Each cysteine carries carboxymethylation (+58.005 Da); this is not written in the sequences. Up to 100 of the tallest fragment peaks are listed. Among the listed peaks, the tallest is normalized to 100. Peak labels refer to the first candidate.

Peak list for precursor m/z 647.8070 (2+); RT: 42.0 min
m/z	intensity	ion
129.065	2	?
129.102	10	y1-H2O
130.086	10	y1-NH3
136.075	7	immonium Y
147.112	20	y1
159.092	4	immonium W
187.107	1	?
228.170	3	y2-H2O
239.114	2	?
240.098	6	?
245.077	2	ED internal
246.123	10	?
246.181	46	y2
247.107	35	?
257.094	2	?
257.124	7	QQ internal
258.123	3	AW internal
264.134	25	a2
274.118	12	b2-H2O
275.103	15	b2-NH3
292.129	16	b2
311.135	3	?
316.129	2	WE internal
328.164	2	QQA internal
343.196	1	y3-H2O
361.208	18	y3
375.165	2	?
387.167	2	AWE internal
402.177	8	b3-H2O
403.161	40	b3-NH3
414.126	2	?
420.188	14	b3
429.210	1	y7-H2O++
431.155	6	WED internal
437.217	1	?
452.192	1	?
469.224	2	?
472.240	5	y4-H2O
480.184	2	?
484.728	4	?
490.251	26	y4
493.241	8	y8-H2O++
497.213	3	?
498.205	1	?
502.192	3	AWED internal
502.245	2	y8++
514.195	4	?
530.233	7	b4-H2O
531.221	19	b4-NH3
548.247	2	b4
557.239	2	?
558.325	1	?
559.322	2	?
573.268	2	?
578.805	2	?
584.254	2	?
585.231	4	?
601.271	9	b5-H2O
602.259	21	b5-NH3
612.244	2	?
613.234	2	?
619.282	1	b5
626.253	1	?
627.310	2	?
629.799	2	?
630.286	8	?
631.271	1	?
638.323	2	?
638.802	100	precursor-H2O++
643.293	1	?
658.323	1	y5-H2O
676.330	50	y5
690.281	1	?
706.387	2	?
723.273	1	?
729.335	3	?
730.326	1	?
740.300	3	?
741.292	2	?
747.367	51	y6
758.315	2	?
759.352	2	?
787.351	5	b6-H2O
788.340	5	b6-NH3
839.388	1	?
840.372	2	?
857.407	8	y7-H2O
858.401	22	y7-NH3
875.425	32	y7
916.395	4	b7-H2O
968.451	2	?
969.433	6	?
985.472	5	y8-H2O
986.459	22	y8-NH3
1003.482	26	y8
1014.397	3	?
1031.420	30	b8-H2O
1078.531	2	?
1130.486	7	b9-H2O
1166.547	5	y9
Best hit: QYQQAWEDVK, 99%
Mods: none; Formula: C58H83N15O19; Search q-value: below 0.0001

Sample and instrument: The analysed material came from Sus scrofa. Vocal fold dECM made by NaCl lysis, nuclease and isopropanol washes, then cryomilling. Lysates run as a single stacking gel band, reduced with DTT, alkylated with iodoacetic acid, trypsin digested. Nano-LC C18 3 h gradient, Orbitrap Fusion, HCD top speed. Recorded for this sample: material: vocal fold; treatment: decellularized. Digestion protease: trypsin. Acquired on Orbitrap Fusion.